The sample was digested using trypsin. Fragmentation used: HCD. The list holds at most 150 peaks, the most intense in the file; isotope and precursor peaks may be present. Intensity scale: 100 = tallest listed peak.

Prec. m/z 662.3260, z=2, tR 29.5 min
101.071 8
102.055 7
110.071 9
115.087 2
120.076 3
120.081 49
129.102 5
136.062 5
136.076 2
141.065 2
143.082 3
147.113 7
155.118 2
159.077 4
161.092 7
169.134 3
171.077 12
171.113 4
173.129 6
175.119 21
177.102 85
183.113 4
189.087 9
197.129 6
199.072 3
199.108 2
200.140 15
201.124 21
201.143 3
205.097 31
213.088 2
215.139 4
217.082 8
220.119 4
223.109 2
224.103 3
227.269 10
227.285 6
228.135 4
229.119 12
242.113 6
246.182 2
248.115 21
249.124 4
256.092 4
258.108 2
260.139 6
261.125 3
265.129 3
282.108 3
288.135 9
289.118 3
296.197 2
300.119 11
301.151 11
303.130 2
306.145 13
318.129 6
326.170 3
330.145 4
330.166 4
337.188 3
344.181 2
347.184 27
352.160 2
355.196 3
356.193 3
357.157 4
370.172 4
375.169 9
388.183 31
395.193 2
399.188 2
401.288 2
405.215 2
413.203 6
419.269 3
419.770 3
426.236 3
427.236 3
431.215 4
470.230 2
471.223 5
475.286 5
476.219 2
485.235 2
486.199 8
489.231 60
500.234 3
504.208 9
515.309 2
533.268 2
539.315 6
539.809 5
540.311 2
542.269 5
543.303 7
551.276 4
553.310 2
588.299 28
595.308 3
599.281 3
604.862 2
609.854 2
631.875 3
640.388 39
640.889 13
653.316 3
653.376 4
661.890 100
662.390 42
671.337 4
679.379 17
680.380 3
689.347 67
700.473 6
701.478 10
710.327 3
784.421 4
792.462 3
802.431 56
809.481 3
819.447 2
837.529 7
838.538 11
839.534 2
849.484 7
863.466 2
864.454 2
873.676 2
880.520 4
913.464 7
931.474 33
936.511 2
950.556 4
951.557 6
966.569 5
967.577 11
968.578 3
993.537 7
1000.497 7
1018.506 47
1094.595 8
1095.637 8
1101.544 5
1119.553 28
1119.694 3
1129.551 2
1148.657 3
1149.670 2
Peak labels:
y1 +K	147.11
y3 +N[Ammonia-loss]G	301.15
y4 +S	388.18
y5 +T	489.23
y6 +V	588.30
y7 +T	689.35
y8 +I	802.43
y9 +E	931.47
y10 +S	1018.51
y11 +T	1119.55
b2 +GF	205.10
b3 +T	306.15
y1-H2O	129.10
y4-H2O	370.17
y5-H2O	471.22
y7-H2O	671.34
y8-H2O	784.42
y9-H2O	913.46
y10-H2O	1000.50
y11-H2O	1101.54
y11-H2O²⁺	551.28
b3-H2O	288.14
b4-H2O	375.17
b5-H2O	504.21
a2	177.10
parent-H2O²⁺	653.32
internal TS-CO	161.09
internal TS-H2O	171.08
internal TV-CO	173.13
internal TV-H2O	183.11
internal TS	189.09
internal IT-H2O	197.13
internal SE-H2O	199.07
internal TV	201.12
internal IT	215.14
internal SE	217.08
internal FT	249.12
internal TSE-H2O	300.12
internal TSE	318.13
internal EIT-H2O	326.17
internal SEI	330.17
internal EIT	344.18
internal TSEI	431.22
immonium E	102.06
immonium F	120.08
Putative peptide: GFTSEITVTSN[Ammonia-loss]GK (0.75); alternatively something unlisted (0.25)
Neutral mass: 1322.637 Da